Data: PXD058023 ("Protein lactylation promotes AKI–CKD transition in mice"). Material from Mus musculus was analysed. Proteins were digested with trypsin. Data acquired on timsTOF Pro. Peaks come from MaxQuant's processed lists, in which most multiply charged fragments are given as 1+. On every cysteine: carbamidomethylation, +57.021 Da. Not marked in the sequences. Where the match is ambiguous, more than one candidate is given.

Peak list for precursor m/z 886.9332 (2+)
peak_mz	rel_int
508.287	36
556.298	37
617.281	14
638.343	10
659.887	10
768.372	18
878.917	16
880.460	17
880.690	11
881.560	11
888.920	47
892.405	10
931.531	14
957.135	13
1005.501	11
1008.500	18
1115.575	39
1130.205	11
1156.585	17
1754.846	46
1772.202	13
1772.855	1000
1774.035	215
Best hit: K(+86.04)DGETFQLMELYGR [uncertain]
Observed mass: 1771.852 Da
Annotated peaks:
508.29 y4
768.37 y6
1156.59 y9
617.28 b5
892.41 b7
1005.50 b8
1772.86 p